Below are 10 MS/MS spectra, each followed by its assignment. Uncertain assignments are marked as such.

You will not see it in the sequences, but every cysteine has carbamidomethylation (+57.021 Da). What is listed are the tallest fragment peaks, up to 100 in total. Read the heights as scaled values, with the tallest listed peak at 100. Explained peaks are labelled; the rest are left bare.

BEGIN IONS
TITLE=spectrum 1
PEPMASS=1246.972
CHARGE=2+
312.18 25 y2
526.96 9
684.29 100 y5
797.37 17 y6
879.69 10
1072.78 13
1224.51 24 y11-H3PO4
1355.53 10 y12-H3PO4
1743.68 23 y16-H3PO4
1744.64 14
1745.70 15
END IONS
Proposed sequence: SNSSYLGSDEMGS[Phospho]GDELPCDMR[Label:13C(6)]
ID confidence: 90%
Monoisotopic mass: 2491.9275 Da
Intensity explained: 76%
Precursor neutral mass: 2491.929 Da
Order not shown by the fragments: S1-E16, P18-D20, M21-R22

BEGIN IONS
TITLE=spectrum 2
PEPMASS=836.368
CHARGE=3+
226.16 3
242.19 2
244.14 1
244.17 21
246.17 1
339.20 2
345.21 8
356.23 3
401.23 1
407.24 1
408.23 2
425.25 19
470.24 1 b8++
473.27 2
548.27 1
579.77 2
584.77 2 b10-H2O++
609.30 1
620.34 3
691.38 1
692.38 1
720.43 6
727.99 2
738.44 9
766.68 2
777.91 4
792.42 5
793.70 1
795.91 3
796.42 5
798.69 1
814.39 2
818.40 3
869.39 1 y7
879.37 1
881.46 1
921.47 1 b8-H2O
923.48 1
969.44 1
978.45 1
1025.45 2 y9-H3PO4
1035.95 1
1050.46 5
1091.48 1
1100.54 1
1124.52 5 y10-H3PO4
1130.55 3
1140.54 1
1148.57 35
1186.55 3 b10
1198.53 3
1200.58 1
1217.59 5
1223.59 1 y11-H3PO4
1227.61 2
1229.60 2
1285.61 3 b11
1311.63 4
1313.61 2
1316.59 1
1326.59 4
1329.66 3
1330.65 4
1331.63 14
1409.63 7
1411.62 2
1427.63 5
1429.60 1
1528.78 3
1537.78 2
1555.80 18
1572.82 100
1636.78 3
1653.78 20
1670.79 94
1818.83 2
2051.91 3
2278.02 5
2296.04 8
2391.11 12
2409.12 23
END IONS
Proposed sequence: R[Label:13C(6)]LPQDHADSCVVS[Phospho]SDDEELSR[Label:13C(6)]
ID confidence: 40%
Other contenders: R[Label:13C(6)]LPQDHADSCVVSS[Phospho]DDEELSR[Label:13C(6)] 30%; anything else 30%
Precursor neutral mass: 2506.082 Da

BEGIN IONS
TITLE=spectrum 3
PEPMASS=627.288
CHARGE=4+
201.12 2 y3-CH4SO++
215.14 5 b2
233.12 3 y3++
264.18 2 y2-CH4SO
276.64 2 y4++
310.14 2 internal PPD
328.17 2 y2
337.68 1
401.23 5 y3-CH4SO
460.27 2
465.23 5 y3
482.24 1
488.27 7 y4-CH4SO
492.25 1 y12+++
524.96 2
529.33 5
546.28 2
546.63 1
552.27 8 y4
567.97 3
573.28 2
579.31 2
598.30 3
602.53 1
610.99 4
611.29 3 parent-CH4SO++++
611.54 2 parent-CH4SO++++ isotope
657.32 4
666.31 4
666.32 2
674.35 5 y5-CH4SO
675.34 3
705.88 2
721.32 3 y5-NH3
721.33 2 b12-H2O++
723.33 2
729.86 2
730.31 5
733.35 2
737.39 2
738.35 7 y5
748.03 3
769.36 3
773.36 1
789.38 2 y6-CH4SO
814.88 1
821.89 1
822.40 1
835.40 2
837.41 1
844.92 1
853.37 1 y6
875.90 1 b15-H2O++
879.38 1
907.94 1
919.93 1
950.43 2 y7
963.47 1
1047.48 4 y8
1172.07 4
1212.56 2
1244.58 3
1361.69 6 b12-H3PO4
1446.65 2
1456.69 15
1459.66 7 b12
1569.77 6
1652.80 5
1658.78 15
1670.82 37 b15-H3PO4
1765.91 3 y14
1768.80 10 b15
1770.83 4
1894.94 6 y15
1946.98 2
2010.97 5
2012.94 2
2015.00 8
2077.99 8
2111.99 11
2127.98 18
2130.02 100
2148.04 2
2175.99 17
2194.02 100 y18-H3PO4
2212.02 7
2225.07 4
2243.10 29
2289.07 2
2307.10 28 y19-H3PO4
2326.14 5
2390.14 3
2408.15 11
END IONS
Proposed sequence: TLDS[Phospho]DEER[Label:13C(6)]PR[Label:13C(6)]PAPPDWSHM[Oxidation]R[Label:13C(6)]
ID confidence: 99%
Monoisotopic mass: 2505.1242 Da
Intensity explained: 43%
Precursor neutral mass: 2505.123 Da
Order not shown by the fragments: T1-L2, D3-D5, E7-R8, P9-A12, M19-R20

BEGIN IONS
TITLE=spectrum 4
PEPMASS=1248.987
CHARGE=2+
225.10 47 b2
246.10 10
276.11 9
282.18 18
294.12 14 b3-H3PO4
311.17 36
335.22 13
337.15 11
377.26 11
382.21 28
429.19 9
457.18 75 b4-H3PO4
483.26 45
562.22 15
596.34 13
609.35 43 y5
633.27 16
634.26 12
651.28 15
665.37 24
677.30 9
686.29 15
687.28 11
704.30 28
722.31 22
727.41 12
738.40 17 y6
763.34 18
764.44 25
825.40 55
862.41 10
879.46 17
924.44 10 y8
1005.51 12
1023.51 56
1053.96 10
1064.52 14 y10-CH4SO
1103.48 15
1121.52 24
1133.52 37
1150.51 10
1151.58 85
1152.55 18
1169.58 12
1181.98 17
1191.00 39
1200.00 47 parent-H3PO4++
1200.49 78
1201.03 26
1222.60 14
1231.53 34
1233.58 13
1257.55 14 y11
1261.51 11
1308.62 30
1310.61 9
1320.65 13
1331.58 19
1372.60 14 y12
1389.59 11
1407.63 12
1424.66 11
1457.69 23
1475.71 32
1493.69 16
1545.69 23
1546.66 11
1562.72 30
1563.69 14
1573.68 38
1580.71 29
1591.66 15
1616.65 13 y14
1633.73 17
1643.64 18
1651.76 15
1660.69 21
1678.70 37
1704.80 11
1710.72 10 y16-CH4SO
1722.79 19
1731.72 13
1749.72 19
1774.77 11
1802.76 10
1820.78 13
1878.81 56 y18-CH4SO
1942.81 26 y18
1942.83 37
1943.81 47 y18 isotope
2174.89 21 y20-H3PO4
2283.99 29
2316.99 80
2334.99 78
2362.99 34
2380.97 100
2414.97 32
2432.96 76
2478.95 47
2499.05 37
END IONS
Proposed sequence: HSS[Phospho]YPAGTEDDEGM[Oxidation]GEEPSPFR[Label:13C(6)]
ID confidence: 90%
Monoisotopic mass: 2495.9520 Da
Intensity explained: 18%
Precursor neutral mass: 2495.959 Da
Order not shown by the fragments: H1-S2, S3-Y4, P5-T8, E9-D10, E12-M14, G15-E16, P18-R22

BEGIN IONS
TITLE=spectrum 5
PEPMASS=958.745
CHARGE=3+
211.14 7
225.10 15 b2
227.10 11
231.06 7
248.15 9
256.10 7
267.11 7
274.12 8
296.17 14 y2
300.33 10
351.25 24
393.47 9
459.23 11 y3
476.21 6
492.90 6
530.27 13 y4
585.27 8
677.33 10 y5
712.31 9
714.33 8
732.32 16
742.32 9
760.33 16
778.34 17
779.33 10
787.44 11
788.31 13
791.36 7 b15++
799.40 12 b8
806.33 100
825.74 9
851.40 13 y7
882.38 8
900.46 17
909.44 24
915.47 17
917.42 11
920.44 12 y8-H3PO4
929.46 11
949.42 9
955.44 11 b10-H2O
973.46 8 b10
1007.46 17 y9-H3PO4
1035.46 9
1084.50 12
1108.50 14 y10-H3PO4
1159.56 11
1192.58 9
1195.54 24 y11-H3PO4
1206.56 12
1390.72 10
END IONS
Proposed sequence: SHTVTTTASSFAENFSTSS[Phospho]SSFAYDR[Label:13C(6)]
ID confidence: 70%
Other contenders: SHTVTTTASSFAENFSTS[Phospho]SSSFAYDR[Label:13C(6)] 10%; SHTVTTTASSFAENFSTSSS[Phospho]SFAYDR[Label:13C(6)] 5%; anything else 15%
Precursor neutral mass: 2873.213 Da

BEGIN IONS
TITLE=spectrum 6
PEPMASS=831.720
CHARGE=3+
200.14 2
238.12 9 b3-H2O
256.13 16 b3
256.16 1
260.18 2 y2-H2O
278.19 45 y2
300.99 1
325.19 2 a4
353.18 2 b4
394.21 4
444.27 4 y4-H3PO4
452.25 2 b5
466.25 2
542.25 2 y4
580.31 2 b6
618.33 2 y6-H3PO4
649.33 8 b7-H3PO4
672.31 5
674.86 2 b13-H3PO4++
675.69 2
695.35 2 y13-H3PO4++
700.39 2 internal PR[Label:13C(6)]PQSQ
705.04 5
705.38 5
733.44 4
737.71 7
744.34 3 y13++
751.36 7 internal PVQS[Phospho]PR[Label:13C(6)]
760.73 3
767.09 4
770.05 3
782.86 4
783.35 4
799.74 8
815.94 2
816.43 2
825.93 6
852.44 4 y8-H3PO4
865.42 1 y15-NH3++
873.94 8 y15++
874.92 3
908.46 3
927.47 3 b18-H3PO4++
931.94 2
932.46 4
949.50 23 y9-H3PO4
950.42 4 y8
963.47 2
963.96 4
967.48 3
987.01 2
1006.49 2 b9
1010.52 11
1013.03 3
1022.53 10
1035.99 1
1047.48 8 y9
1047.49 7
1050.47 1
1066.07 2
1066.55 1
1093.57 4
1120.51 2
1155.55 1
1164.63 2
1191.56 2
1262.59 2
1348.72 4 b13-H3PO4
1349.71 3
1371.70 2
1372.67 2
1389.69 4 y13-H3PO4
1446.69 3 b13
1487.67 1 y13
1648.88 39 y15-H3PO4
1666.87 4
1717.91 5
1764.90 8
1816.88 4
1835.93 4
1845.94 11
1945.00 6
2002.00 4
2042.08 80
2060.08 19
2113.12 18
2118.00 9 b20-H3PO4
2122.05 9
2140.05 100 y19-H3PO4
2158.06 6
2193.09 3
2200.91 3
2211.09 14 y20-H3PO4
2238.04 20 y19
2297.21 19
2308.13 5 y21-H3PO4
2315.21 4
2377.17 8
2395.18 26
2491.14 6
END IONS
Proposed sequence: SPAPVQS[Phospho]PR[Label:13C(6)]PQSQPPHSSPS[Phospho]PR[Label:13C(6)]
ID confidence: 98%
Monoisotopic mass: 2492.1402 Da
Intensity explained: 48%
Precursor neutral mass: 2492.138 Da
Order not shown by the fragments: S1-A3, P8-R9, P10-Q13, P15-S18, P19-S20, P21-R22

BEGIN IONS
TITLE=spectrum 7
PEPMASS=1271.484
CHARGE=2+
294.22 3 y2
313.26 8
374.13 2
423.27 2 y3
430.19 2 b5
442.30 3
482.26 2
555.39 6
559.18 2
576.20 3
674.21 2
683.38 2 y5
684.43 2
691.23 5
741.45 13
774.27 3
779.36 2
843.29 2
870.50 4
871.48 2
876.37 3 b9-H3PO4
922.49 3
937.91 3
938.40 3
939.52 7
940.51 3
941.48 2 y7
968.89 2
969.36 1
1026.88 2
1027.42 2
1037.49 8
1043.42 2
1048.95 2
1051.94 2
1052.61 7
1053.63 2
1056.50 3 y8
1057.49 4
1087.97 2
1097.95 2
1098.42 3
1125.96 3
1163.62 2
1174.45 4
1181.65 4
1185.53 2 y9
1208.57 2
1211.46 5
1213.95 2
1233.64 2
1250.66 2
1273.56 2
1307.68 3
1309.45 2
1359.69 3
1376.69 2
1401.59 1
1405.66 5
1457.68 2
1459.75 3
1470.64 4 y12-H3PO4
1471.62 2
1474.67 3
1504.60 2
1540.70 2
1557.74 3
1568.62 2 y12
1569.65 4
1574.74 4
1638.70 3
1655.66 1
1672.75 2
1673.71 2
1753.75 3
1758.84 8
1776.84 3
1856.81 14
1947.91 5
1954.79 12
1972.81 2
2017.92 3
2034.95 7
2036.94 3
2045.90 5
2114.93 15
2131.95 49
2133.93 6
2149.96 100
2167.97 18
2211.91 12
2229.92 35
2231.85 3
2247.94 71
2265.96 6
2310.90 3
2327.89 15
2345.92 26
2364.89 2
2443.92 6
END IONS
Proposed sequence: TAAGEYDS[Phospho]VSES[Phospho]EDEEM[Oxidation]LEIR[Label:13C(6)]
ID confidence: 30%
Other contenders: T[Phospho]AAGEYDSVSES[Phospho]EDEEM[Oxidation]LEIR[Label:13C(6)] 25%; T[Phospho]AAGEYDSVS[Phospho]ESEDEEM[Oxidation]LEIR[Label:13C(6)] 10%; TAAGEYDS[Phospho]VS[Phospho]ESEDEEM[Oxidation]LEIR[Label:13C(6)] 5%; anything else 30%
Precursor neutral mass: 2540.953 Da

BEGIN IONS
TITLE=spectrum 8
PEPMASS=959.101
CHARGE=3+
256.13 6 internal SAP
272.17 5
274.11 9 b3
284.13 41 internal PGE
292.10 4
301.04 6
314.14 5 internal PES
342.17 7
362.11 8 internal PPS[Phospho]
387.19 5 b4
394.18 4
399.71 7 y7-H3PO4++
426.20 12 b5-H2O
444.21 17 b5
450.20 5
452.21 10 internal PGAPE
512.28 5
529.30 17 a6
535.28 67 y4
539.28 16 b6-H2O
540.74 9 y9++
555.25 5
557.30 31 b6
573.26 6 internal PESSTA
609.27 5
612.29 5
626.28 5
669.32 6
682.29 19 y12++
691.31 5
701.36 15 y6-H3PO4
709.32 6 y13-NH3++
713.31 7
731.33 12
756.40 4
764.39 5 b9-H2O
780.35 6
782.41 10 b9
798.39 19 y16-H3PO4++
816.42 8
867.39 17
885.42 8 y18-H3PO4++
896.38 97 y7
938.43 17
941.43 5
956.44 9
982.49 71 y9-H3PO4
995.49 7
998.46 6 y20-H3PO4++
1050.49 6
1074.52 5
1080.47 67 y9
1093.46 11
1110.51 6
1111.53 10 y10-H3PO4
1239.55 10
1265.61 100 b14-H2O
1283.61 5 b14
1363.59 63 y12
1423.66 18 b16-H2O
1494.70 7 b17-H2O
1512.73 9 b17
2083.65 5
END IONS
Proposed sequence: SGELGLPGAPESSTASAPGEPSPPS[Phospho]PPCR[Label:13C(6)]
ID confidence: 90%
Monoisotopic mass: 2874.2838 Da
Intensity explained: 80%
Precursor neutral mass: 2874.281 Da
Order not shown by the fragments: S1-E3, P7-A9, P10-T14, A15-A17, P18-E20, P21-S22, P23-S25, P26-R29

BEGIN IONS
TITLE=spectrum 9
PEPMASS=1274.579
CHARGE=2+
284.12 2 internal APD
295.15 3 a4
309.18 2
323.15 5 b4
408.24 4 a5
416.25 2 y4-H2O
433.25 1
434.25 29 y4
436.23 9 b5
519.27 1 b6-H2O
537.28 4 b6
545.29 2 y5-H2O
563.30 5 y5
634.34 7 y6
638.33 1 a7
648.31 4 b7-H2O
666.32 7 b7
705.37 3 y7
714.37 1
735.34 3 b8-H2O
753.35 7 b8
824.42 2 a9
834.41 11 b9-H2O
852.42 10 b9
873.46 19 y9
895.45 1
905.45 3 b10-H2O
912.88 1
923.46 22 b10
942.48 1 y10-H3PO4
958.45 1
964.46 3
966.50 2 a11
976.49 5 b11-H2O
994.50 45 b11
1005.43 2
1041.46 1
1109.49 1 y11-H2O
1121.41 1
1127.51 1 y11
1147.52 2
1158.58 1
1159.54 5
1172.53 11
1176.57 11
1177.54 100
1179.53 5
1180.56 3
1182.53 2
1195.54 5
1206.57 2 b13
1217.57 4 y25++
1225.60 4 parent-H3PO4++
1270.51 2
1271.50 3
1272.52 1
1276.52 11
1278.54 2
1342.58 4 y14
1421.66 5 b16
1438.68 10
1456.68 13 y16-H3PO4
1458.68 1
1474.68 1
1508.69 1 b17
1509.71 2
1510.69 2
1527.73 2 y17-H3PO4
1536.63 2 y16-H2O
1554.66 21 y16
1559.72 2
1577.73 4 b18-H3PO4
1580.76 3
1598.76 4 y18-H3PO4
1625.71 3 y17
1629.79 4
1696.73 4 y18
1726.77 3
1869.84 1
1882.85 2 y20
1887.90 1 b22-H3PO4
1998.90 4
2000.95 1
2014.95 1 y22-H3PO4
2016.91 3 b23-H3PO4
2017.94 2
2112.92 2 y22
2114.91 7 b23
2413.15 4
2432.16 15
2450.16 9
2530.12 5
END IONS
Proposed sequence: GGAHLTESVAAPDSGASS[Phospho]PAAAEPGEK[Label:2H(4)]
ID confidence: 98%
Monoisotopic mass: 2547.1428 Da
Intensity explained: 55%
Precursor neutral mass: 2547.143 Da
Order not shown by the fragments: A3-H4, P12-D13, S14-A16, P19-A20, P24-K27

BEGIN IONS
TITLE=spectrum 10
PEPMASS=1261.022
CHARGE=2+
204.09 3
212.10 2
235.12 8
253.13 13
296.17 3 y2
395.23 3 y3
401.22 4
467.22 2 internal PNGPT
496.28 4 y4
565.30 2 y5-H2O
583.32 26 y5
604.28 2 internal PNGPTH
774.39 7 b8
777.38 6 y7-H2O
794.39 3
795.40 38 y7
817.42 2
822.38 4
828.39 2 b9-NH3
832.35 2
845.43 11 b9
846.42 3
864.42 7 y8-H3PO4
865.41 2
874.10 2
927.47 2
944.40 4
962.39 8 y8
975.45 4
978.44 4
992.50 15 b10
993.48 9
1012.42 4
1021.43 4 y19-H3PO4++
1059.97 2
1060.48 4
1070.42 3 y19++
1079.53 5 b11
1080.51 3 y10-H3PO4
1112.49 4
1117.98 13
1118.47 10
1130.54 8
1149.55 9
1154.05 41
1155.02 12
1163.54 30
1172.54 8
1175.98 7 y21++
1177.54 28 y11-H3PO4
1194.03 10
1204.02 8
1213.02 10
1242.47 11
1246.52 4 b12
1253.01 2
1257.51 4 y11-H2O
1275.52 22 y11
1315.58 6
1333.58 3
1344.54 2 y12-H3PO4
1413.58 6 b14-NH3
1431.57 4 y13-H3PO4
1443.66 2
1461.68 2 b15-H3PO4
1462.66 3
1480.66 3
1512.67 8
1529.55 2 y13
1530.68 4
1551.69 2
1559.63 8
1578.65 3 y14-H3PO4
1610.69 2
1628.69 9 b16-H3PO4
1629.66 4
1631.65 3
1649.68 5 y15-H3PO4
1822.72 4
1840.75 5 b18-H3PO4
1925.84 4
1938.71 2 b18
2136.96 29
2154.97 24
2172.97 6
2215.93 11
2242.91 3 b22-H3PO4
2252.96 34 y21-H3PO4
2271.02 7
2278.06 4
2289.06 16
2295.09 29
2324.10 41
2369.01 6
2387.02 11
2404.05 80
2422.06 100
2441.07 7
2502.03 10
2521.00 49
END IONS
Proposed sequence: GLPNGPTHAFSS[Phospho]PSES[Phospho]PDSTVDR[Label:13C(6)]
ID confidence: 99%
Monoisotopic mass: 2520.0303 Da
Intensity explained: 28%
Precursor neutral mass: 2520.029 Da
Order not shown by the fragments: G1-L2, P3-N4, G5-H8, P13-E15, P17-D18, D22-R23

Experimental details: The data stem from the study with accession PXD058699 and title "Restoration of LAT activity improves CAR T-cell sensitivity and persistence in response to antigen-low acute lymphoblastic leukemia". The sample analysed here came from Homo sapiens. Digestion of the proteins employed trypsin. Recorded on Q Exactive HF-X. Where isotope peaks gave a fragment's charge, it was converted to its singly charged m/z.